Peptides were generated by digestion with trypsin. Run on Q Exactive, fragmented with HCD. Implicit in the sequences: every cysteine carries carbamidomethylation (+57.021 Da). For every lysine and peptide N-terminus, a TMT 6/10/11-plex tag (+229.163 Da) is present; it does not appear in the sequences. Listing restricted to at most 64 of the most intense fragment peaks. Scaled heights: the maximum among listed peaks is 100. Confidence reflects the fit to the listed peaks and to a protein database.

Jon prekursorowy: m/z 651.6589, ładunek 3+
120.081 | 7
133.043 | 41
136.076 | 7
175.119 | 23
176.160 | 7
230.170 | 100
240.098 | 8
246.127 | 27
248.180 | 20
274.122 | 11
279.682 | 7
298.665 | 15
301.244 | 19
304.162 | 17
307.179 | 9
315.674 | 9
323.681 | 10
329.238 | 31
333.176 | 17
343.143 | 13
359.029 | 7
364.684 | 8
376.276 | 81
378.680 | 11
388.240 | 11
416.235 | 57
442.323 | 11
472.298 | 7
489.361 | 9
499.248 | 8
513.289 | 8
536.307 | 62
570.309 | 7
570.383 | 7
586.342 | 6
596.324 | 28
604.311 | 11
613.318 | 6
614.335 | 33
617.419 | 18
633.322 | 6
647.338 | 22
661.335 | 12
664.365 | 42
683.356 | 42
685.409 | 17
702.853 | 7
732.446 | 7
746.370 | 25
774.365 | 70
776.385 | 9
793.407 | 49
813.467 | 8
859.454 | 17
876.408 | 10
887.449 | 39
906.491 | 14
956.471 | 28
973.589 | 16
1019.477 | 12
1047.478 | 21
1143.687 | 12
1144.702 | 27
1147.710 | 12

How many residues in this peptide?
12 residues.

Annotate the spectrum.
133.043 imm. C(cam); 230.170 cleaved tag; 246.127 internal-CL-28; 274.122 internal-CL; 376.276 y1; 388.240 a2; 416.235 b2; 513.289 b3; 536.307 y2; 586.342 a4; 596.324 b4-18; 614.335 b4; 647.338 y3-17; 664.365 y3; 746.370 a5; 774.365 b5; 776.385 y4-17; 793.407 y4; 859.454 a6; 887.449 b6; 906.491 y5; 1047.478 b7

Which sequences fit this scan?
#1 GEPTCLCIEQCK	very strong